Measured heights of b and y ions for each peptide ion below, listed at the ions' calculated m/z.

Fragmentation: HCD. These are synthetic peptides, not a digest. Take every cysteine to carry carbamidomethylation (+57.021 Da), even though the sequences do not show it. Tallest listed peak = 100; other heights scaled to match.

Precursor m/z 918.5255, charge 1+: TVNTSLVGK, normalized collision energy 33
> 147.11 | 15 = y_1
> 201.12 | 55 = b_2
> 204.13 | 58 = y_2
> 303.20 | 100 = y_3
> 315.17 | 71 = b_3
> 416.21 | 82 = b_4
> 416.29 | 71 = y_4
> 503.25 | 53 = b_5
> 503.32 | 62 = y_5
> 604.37 | 54 = y_6
> 616.33 | 47 = b_6
> 715.40 | 26 = b_7
> 718.41 | 69 = y_7
> 817.48 | 11 = y_8

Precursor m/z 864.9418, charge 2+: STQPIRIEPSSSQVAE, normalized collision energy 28
> 148.06 | 13 = y_1
> 189.09 | 6 = b_2
> 219.10 | 26 = y_2
> 317.15 | 11 = b_3
> 318.17 | 13 = y_3
> 414.20 | 2 = b_4
> 446.22 | 5 = y_4
> 463.26 | 1 = b_8²⁺
> 511.79 | 1 = b_9²⁺
> 527.28 | 3 = b_5
> 533.26 | 2 = y_5
> 555.30 | 4 = b_10²⁺
> 598.82 | 10 = b_11²⁺
> 620.29 | 1 = y_6
> 642.33 | 11 = b_12²⁺
> 683.38 | 12 = b_6
> 706.36 | 53 = b_13²⁺
> 706.87 | 26 = y_13²⁺
> 755.90 | 65 = b_14²⁺
> 770.90 | 1 = y_14²⁺
> 791.42 | 22 = b_15²⁺
> 796.47 | 12 = b_7
> 804.37 | 32 = y_8
> 925.51 | 100 = b_8
> 933.42 | 3 = y_9
> 1022.56 | 3 = b_9
> 1109.59 | 11 = b_10
> 1196.63 | 13 = b_11
> 1202.60 | 5 = y_11
> 1283.66 | 16 = b_12
> 1411.72 | 28 = b_13
> 1412.74 | 31 = y_13
> 1510.79 | 8 = b_14

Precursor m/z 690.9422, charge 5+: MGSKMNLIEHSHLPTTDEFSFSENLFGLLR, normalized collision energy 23
> 175.12 | 6 = y_1
> 288.20 | 9 = y_2
> 303.19 | 10 = y_5²⁺
> 359.73 | 2 = y_6²⁺
> 401.29 | 7 = y_3
> 416.76 | 2 = y_7²⁺
> 458.31 | 71 = y_4
> 481.28 | 2 = y_8²⁺
> 524.79 | 3 = y_9²⁺
> 559.61 | 1 = b_15³⁺
> 593.30 | 3 = b_16³⁺
> 598.33 | 2 = y_10²⁺
> 605.38 | 100 = y_5
> 614.79 | 2 = b_11²⁺
> 631.64 | 5 = b_17³⁺
> 641.84 | 3 = y_11²⁺
> 674.65 | 19 = b_18³⁺
> 683.32 | 4 = b_12²⁺
> 718.46 | 12 = y_6
> 723.67 | 16 = b_19³⁺
> 739.87 | 12 = b_13²⁺
> 752.69 | 21 = b_20³⁺
> 779.90 | 2 = y_13²⁺
> 801.71 | 3 = b_21³⁺
> 830.72 | 11 = b_22³⁺
> 832.50 | 14 = y_7
> 873.73 | 9 = b_23³⁺
> 911.75 | 28 = b_24³⁺
> 949.44 | 8 = b_25³⁺
> 1011.47 | 7 = b_18²⁺
> 1048.58 | 3 = y_9
> 1085.01 | 3 = b_19²⁺
> 1128.52 | 3 = b_20²⁺